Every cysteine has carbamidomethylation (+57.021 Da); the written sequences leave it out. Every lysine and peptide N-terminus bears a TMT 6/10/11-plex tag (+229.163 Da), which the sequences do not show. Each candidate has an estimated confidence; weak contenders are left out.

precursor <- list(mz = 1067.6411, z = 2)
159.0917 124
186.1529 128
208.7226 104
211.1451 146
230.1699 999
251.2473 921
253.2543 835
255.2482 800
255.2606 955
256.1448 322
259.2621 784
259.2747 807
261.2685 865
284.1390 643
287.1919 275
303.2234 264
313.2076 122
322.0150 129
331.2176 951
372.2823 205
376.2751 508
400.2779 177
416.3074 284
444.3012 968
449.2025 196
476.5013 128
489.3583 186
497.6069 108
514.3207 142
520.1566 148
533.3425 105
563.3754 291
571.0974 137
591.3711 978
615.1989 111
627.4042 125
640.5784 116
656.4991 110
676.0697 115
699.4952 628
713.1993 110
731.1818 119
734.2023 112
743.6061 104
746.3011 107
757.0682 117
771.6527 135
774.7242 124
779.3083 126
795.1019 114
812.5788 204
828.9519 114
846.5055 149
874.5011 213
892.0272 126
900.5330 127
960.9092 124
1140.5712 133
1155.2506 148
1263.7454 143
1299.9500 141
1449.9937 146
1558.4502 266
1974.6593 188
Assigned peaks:
376.2751 y(1) +K
489.3583 y(2) +L
699.4952 y(4) +PI
812.5788 y(5) +L
331.2176 b(1) +T
444.3012 b(2) +L
591.3711 b(3) +F
874.5011 b(5) +PW
303.2234 a(1)
416.3074 a(2)
563.3754 a(3)
846.5055 a(5)
449.2025 int. IGYD
159.0917 immonium W
230.1699 tag ion
Likeliest peptide: TLFPWIGYDLPILK
Conf.: near certain
Calculated mass: 2133.2644 Da; Precursor error: +1.5 ppm; Share of listed intensity explained: 36%; Bond coverage: 8 of 13; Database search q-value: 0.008; Species: Mytilus galloprovincialis

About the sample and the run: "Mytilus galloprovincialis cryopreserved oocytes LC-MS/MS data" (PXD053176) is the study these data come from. Source organism: Mytilus galloprovincialis. Recorded for this sample: material: oocytes; multiplexed conditions: seawater control, DMSO 1.5 M, ethylene glycol 1.5 M, each cryoprotectant with flash freezing or monitored slow freezing; fraction: 8. Proteins were digested with trypsin. Acquisition instrument: LTQ Orbitrap Elite.